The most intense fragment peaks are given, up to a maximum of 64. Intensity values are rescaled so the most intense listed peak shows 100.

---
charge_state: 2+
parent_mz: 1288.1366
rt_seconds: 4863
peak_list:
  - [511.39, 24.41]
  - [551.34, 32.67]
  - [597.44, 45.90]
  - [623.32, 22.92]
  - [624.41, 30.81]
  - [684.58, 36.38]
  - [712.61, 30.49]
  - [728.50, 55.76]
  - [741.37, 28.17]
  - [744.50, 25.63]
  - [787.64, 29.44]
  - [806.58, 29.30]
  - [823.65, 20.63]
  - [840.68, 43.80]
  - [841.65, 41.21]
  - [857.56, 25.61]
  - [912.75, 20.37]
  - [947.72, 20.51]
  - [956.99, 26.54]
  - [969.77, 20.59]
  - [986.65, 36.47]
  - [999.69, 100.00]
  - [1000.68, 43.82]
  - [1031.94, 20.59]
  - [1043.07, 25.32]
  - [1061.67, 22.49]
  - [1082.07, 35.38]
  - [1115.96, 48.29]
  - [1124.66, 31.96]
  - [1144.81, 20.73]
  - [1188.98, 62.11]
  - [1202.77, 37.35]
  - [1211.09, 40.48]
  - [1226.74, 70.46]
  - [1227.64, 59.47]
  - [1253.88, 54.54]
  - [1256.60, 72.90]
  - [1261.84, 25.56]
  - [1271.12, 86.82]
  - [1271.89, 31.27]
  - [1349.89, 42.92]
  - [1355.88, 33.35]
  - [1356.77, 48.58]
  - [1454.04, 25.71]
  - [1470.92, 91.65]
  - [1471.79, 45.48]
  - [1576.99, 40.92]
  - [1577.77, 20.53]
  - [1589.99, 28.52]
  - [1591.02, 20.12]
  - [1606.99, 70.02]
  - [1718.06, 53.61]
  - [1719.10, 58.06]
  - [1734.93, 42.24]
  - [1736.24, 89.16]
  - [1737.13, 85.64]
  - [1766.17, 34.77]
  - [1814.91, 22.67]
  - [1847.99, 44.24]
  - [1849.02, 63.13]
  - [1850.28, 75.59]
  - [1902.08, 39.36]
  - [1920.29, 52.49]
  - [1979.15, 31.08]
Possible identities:
* AQEQAQAIEK[Label:13C(6)15N(2)]DENISALMNAEQK[Label:13C(6)15N(2)], 99%
Molecular formula: C93[13C]12H175N27[15N]4O41S
Calculated mass: 2574.2566 Da
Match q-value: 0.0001
Protein: UPF0342 protein NWMN_1737 (NWMN_1737, A6QI27)
Protein positions: 70-92
Neutral mass: 2574.259 Da
Assigned peaks: y5 (597.44), y6 (728.50), y8 (912.75), y9 (999.69), y11 (1226.74), y12 (1355.88), y13 (1470.92), y14 (1606.99), y15 (1736.24), y16 (1849.02), y17 (1920.29), y21^2 (1188.98), b8 (840.68), b9 (969.77), b12 (1349.89), b14 (1576.99), b16 (1734.93), b17 (1847.99), b18 (1979.15), y14-NH3 (1589.99), b5-NH3 (511.39), b8-NH3 or y7-H2O (823.65), y9 isotope (1000.68), y11 isotope (1227.64), y13 isotope (1471.79), y14-NH3 isotope (1591.02), y15 isotope (1737.13)

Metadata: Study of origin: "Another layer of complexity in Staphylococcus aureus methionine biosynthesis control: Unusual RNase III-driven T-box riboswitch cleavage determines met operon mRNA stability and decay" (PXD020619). The sample was obtained from Staphylococcus aureus subsp. aureus str. Newman. Enzymatic digestion was performed using trypsin. MS2 fragmentation method: CID. MS2 resolution: low (0.5 m/z tolerance).